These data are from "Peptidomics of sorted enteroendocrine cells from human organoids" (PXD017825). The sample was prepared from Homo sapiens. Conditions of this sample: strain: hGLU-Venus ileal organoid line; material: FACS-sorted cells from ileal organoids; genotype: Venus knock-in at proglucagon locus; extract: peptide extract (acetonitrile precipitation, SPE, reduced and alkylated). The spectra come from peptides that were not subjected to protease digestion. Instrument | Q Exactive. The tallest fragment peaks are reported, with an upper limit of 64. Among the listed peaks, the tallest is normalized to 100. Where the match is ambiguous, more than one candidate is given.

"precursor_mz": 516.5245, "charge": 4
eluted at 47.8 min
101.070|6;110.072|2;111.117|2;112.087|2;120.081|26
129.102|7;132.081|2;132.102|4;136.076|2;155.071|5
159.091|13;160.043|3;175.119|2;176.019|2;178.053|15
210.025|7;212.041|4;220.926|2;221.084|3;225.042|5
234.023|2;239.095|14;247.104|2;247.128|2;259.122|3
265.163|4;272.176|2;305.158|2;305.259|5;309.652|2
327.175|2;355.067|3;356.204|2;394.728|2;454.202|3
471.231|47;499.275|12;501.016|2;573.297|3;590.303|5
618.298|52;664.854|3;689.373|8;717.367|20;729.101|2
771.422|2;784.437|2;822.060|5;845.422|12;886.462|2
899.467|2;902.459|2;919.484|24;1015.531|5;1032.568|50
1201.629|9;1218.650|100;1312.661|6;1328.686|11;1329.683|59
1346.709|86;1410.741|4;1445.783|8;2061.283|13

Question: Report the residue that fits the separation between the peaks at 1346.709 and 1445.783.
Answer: Between the peaks lies a gap of 99.074, matching valine (V), for which the residue mass is 99.068.

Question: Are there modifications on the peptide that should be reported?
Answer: No modifications to list.

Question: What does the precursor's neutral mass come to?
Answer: 2062.069 Da, the result of (m/z minus 1.00728) times 4.

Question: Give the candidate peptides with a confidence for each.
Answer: RAQDFVQWLMNTKRNR
Conf.: almost certain

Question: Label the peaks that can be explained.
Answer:
- 175.119: y1 +R
- 394.728: y6 2+
- 919.484: y7 +M
- 1032.568: y8 +L
- 1218.650: y9 +W
- 1346.709: y10 +Q
- 1445.783: y11 +V
- 356.204: b3 +RAQ
- 471.231: b4 +D
- 618.298: b5 +F
- 309.652: b5 2+
- 717.367: b6 +V
- 845.422: b7 +Q
- 771.422: y6-NH3
- 902.459: y7-NH3
- 1201.629: y9-NH3
- 1329.683: y10-NH3
- 664.854: y10-H2O 2+
- 454.202: b4-NH3
- 590.303: a5
- 689.373: a6
- 101.070: Q immonium
- 112.087: R-NH3 immonium
- 120.081: F immonium
- 159.091: W immonium

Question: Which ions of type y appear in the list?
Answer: y1, y6, y7, y8, y9, y10 and y11.

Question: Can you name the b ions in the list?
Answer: b3, b4, b5, b6 and b7.

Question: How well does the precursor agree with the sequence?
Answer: The error is +2.2 ppm, given a calculated m/z of 516.5234.

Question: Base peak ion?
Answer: That's y9 at m/z 1218.650, in other words the last 9 residues (WLMNTKRNR), charge 1+.